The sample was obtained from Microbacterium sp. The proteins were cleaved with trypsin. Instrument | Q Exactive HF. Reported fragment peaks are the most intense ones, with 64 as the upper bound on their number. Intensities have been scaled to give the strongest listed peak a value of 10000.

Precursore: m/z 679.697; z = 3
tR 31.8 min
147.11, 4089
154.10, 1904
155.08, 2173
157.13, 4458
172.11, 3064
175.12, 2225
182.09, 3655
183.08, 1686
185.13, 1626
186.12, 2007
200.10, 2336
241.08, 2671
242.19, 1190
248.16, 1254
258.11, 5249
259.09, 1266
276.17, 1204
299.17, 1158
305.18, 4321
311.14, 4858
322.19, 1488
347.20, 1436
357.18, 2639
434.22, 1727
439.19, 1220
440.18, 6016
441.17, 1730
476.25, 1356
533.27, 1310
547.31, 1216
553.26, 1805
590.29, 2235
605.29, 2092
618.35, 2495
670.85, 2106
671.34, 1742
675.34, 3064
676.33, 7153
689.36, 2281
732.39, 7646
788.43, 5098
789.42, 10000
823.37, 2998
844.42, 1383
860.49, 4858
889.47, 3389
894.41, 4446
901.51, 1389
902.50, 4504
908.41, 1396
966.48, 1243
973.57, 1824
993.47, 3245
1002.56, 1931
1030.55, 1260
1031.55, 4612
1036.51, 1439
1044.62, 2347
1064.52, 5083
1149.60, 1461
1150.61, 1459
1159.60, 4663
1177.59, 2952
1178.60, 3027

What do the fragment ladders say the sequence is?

A precursor at m/z 679.697 with charge 3+ means a neutral mass of 2036.069 Da.

From a start of water plus a proton (19.018), the y ions read from the C-terminal end:
y1 147.11: +128.09 = K
y2 248.16: +101.05 = T
y3 305.18: +57.02 = G
y4 434.22: +129.04 = E
y5 547.31: +113.09 = L/I
y6 618.35: +71.04 = A
y7 732.39: +114.04 = N
y8 860.49: +128.10 = K
y9 973.57: +113.08 = L/I
y10 1044.62: +71.05 = A
Final y -> MH+: 992.46 = an unread stretch

b series, read from the N-terminus, starting from a proton (1.007):
b2 185.13: +184.12 = a gap that could be A + L/I
b3 322.19: +137.06 = H
b ion 823.37: +501.18 = an unread stretch
b ion 894.41: +71.04 = A
b ion 993.47: +99.06 = V
b ion 1064.52: +71.05 = A
b ion 1177.59: +113.07 = L/I

Sequence with mass gaps: {184.12}H{501.18}AVALKNALEGTK. L is written for L/I.

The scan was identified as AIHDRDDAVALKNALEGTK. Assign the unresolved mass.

The gap of 184.12 is AI, calculated 184.121.
The gap of 501.18 is DRDD, calculated 501.182.
Its calculated mass is 2036.065 Da, and the precursor gives 2036.069.

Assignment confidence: almost certain
Interpreted peaks:
147.11: y1
157.13: a2
185.13: b2
248.16: y2
299.17: internal NAL
305.18: y3
322.19: b3
357.18: internal DAVA
434.22: y4
439.19: b8-NH3^2
547.31: y5
618.35: y6
732.39: y7
823.37: b7
860.49: y8
894.41: b8
973.57: y9
993.47: b9
1044.62: y10
1064.52: b10
1149.60: a11
1159.60: b11-H2O
1177.59: b11
1178.60: b11 13C